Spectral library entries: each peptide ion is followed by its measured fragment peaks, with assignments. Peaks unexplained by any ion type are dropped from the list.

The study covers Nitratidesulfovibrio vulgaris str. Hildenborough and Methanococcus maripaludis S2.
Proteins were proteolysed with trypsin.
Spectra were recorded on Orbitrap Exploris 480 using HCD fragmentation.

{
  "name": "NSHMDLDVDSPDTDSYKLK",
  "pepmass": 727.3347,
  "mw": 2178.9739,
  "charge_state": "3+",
  "mzs": [110.072, 129.102, 130.086, 136.076, 147.113, 157.098, 185.093, 213.088, 215.104, 260.198, 339.140, 388.293, 407.163, 470.181, 514.213, 524.771, 533.776, 568.283, 577.291, 585.203, 625.806, 634.810, 638.391, 698.291, 721.335, 753.417, 796.294, 813.320, 854.465, 912.391, 921.428, 969.490, 1027.415, 1048.532, 1066.544, 1096.441, 1114.447, 1153.576, 1268.602],
  "intensities": [10, 37, 10, 7, 20, 6, 6, 14, 15, 11, 14, 9, 17, 11, 10, 17, 98, 7, 43, 18, 6, 8, 18, 20, 8, 17, 10, 100, 30, 30, 8, 39, 39, 6, 74, 14, 27, 22, 16],
  "ion": ["imm. H", "y1-H2O", "y1-NH3", "imm. Y", "y1", "int. SP-CO", "int. SP", "int. PD", "int. DV", "y2", "b3", "y3", "b7++", "b4", "b9++", "y9-H2O++", "y9++", "y10-H2O++", "y10++", "b5", "y11-H2O++", "y11++", "y5", "b6", "parent-H2O+++", "y6", "b7-NH3", "b7", "y7", "b8", "y16++", "y8", "b9", "y9-H2O", "y9", "b10-H2O", "b10", "y10", "y11"]
}
Confidence: 99%

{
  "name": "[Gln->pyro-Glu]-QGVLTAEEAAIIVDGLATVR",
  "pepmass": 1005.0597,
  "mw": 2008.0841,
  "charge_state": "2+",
  "mzs": [173.093, 175.120, 197.130, 201.088, 215.140, 240.135, 259.094, 274.188, 302.136, 330.130, 353.220, 375.236, 381.215, 401.168, 431.178, 446.274, 454.269, 464.253, 482.263, 535.289, 553.300, 559.360, 616.381, 664.333, 682.342, 731.408, 793.374, 811.386, 830.477, 864.415, 882.424, 935.452, 943.562, 953.462, 1056.647, 1066.551, 1127.682, 1179.636, 1198.722, 1327.763, 1456.808, 1527.848],
  "intensities": [4, 13, 5, 3, 4, 3, 2, 6, 6, 7, 10, 17, 11, 6, 9, 21, 4, 69, 51, 57, 18, 4, 45, 6, 27, 33, 6, 30, 58, 4, 44, 2, 100, 31, 54, 9, 45, 3, 30, 25, 19, 14],
  "ion": ["int. TA", "y1", "int. LT-H2O", "int. AE", "int. LT", "a3", "int. EE", "y2", "int. TAE", "int. AEE", "a4", "y3", "b4", "int. AEEA", "int. TAEE", "y4", "a5", "b5-H2O", "b5", "b6-H2O", "b6", "y5", "y6", "b7-H2O", "b7", "y7", "b8-H2O", "b8", "y8", "b9-H2O", "b9", "b10-H2O", "y9", "b10", "y10", "b11", "y11", "b12", "y12", "y13", "y14", "y15"]
}
Confidence: 99%